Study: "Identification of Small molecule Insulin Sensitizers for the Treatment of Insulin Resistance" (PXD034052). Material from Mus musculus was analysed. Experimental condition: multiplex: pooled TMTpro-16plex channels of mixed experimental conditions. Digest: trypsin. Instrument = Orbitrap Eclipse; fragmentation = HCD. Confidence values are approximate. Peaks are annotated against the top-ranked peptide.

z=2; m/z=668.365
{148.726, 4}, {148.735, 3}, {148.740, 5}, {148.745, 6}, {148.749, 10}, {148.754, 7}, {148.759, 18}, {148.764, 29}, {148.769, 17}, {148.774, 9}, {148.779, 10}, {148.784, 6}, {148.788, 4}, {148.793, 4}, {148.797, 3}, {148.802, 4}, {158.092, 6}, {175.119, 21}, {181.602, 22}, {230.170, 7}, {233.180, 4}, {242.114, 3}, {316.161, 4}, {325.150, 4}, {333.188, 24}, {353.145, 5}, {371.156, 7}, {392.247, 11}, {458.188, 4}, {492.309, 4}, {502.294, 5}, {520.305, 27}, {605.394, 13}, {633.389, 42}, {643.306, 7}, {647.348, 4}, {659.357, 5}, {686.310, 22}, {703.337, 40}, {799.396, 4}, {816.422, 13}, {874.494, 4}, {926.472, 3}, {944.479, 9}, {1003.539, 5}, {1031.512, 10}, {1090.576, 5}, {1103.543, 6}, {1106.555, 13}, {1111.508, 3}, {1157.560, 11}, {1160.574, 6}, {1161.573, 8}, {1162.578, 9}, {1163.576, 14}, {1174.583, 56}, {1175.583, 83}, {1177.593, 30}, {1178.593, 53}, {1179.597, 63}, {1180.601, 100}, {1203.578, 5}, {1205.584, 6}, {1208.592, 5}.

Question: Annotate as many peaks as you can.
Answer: y1+ +R 175.12, y3+ +SA 333.19, y7+ 703.34, y8+ +L 816.42, y9+ +Q 944.48, b1+ +[+304.2071]-S 392.25, b2+ +Q 520.31, b3+ +L 633.39, b6+ +PGS 874.49, b7+ +E 1003.54, b8+ +S 1090.58, y1-NH3+ 158.09, y3-NH3+ 316.16, y7-NH3+ 686.31, y8-NH3+ 799.40, y9-H2O+ 926.47, b2-H2O+ 502.29, a2+ 492.31, a3+ 605.39, p-H2O++ 659.36, internal-PGS 242.11, internal-PGSE 371.16, internal-PGSES 458.19

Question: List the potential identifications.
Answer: [+304.2071]-SQLPGSESAR
Certainty: confident, 99%